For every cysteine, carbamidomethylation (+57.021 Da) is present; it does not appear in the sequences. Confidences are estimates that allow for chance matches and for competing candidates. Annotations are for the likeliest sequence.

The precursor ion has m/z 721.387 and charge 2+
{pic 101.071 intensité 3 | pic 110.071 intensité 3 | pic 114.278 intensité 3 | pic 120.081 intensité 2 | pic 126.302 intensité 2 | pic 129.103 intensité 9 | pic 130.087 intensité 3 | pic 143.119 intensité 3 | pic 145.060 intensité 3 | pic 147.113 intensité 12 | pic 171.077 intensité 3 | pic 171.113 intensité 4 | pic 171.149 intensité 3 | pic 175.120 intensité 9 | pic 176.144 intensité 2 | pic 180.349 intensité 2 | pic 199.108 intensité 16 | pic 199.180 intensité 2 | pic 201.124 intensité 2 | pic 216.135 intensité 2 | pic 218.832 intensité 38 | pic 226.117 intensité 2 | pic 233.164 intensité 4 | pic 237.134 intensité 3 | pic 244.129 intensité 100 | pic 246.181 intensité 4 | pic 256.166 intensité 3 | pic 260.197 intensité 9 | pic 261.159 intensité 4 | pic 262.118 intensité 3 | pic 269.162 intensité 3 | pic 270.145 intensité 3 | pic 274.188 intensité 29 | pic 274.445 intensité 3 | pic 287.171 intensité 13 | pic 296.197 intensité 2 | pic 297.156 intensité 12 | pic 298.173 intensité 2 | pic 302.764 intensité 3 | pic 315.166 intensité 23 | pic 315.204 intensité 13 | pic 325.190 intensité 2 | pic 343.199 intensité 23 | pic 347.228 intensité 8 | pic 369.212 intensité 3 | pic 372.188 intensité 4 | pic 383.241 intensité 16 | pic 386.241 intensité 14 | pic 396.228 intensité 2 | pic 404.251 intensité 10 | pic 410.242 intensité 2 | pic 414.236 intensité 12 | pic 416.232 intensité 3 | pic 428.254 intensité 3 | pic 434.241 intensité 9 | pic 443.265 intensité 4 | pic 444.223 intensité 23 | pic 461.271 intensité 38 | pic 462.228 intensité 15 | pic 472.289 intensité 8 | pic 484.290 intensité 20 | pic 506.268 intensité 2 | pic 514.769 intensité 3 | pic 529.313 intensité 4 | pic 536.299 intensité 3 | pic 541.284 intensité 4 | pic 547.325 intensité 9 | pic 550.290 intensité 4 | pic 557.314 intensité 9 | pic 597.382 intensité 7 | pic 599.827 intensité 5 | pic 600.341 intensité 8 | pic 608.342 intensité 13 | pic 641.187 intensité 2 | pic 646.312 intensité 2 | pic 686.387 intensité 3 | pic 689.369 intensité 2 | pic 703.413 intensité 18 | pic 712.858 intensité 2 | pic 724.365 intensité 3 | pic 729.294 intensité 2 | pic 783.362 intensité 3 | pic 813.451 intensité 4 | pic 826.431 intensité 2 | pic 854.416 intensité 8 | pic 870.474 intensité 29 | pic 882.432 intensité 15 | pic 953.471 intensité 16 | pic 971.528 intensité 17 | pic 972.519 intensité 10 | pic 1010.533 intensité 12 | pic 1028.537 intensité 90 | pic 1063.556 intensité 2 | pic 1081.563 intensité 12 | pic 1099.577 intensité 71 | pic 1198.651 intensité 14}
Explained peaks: 147.113 = y1, 246.181 = y2, 383.241 = y3, 484.290 = y4, 597.382 = y5, 813.451 = y7, 870.474 = y8, 971.528 = y9, 1028.537 = y10, 514.769 = y10 2+, 1099.577 = y11, 550.290 = y11 2+, 1198.651 = y12, 599.827 = y12 2+, 145.060 = b2, 244.129 = b3, 343.199 = b4, 414.236 = b5, 129.103 = y1-H2O, 130.087 = y1-NH3, 1010.533 = y10-H2O, 506.268 = y10-NH3 2+, 1081.563 = y11-H2O, 541.284 = y11-H2O 2+, 226.117 = b3-H2O, 325.190 = b4-H2O, 396.228 = b5-H2O, 216.135 = a3, 315.204 = a4, 386.241 = a5, 143.119 = internal VA-CO, 171.113 = internal VA, 237.134 = internal HV, 256.166 = internal GVV, 110.071 = Imm-H
Putative IDs:
#1 SGVVAGTGSEITHVK [99%]
PTMs: none | Elemental formula: C61H104N18O22 | Explained intensity: 53% | Bond coverage: 12 of 14 | Source protein: RE74917p (tobi, Q9VBR6) | Position in protein: 95-109 | Taxon: Drosophila melanogaster | Residues the ladder does not order: S1-G2, S9-E10

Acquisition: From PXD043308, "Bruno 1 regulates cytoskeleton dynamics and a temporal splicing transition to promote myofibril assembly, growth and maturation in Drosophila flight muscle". Taxon: Drosophila melanogaster. Experimental condition: material: flight muscle. Enzymatic digestion was performed using trypsin. Fragmentation: HCD; instrument: Q Exactive HF.